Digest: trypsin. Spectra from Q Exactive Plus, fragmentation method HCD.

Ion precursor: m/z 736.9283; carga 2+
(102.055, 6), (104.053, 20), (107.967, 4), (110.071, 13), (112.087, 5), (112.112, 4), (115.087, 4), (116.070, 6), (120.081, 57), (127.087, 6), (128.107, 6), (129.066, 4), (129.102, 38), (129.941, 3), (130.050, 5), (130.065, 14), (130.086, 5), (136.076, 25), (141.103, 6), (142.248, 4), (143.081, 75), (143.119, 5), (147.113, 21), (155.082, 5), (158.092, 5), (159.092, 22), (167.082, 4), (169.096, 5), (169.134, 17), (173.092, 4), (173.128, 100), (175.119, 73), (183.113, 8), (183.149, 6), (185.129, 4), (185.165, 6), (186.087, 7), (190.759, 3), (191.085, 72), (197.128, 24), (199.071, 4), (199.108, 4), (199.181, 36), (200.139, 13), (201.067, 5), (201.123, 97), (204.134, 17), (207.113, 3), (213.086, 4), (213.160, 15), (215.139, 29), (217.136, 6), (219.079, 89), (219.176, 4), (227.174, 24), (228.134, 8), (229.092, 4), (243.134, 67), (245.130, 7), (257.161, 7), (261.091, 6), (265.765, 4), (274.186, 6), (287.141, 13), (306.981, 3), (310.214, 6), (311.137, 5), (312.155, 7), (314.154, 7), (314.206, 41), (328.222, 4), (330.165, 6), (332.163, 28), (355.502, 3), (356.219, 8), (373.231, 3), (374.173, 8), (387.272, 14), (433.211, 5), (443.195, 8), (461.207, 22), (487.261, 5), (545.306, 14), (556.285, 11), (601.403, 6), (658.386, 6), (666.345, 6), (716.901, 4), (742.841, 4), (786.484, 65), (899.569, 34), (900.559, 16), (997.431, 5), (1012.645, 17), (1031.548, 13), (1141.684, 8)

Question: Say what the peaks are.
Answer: 175.119: y1 | 274.186: y2 | 387.272: y3 | 601.403: y5 | 786.484: y7 | 899.569: y8 | 1012.645: y9 | 1141.684: y10 | 219.079: b2 | 332.163: b3 | 461.207: b4 | 158.092: y1-NH3 | 257.161: y2-NH3 | 155.082: b2-CH4SO | 201.067: b2-H2O | 314.154: b3-H2O | 443.195: b4-H2O | 556.285: b5-H2O | 191.085: a2 | 433.211: a4 | 310.214: int(TLL-H2O) | 328.222: int(TLL) | 356.219: int(LEL) | 102.055: immonium E | 104.053: immonium M | 112.087: immonium R-NH3

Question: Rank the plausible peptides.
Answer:
#1 AM[Oxidation]LELIGQTLLVR	99%

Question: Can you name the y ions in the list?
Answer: y1, y2, y3, y5, y7, y8, y9 and y10.

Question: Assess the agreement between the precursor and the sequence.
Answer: Calculated m/z 736.9289 implies an error of -0.8 ppm.

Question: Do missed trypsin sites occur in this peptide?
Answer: No missed sites.

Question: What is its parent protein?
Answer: DUF155 domain-containing protein (LMG27198_19570, A0A9W6GU48, Methylocystis echinoides), residues 167 to 179.